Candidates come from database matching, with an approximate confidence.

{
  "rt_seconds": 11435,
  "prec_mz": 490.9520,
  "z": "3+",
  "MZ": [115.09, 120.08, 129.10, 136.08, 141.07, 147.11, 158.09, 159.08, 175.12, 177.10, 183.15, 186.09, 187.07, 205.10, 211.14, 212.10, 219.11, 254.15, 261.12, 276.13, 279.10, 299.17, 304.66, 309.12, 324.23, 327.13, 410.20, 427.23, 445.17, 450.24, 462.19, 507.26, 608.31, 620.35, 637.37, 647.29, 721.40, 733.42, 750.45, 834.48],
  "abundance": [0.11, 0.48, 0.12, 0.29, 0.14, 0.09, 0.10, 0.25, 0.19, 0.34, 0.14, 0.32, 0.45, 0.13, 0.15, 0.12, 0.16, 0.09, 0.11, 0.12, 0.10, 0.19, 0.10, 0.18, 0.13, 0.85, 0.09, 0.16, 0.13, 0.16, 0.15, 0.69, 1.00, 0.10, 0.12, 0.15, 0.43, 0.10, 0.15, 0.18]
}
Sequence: ANLQPLLITGFQR (99%)
Mods: none
Calculated mass: 1469.8354 Da
Precursor mass error: -0.9 ppm
Intensity explained: 62%
Residues whose order the peaks leave open: A1-N2, P5-L6, F11-Q12
Peaks accounted for:
120.08,imm(F)
141.07,int TG-18
158.09,a2
159.08,int TG
175.12,y1
177.10,int GF-28
183.15,int PL-28
186.09,b2
205.10,int GF
211.14,int PL
299.17,b3
304.66,y5^2
324.23,int PLL
410.20,b4-17
427.23,b4
450.24,y3
507.26,y4
608.31,y5
721.40,y6
733.42,b7-17
750.45,b7
834.48,y7

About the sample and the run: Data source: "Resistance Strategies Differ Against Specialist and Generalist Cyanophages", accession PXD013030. The sample was digested using trypsin. Instrument: Q Exactive (fragmentation by HCD).